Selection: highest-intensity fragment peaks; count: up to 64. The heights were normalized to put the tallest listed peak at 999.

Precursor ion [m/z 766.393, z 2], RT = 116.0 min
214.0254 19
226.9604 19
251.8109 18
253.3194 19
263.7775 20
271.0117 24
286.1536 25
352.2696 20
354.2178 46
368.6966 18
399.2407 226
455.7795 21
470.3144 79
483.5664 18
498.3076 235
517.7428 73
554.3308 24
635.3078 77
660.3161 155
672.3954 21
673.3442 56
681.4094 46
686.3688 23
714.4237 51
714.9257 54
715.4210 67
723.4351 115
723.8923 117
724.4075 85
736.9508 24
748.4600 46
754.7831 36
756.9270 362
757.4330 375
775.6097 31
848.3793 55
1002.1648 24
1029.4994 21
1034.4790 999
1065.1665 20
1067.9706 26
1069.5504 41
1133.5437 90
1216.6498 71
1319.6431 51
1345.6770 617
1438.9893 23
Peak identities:
1034.4790 → y10+
517.7428 → y10++
1133.5437 → y11+
660.3161 → y12++
399.2407 → b3+
498.3076 → b4+
1216.6498 → b11+
1345.6770 → b12+
673.3442 → b12++
470.3144 → a4+
286.1536 → internal-VW
Peptide call: LVWVPSDKSGFEPA
Probability: 0.90
Modified residues: none
Molecular formula: C72H106N16O21
Theoretical neutral mass: 1530.7718 Da
Matched intensity: 56%
Backbone bonds with an ion: 5 of 13
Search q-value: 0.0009
Source protein: Myosin-9 (MYH9, P35579)
Location: 31-44
Organism: Homo sapiens
Order taken from the database: L1-V2, P5-F11, P13-A14

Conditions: organism=Homo sapiens. Conditions of this sample: material: peripheral blood mononuclear cells; clinical group: acute myeloid leukemia; extract: HLA-bound peptides (immunoprecipitation). A protease was not used on the sample before the peptides were measured. Spectra were acquired by CID fragmentation.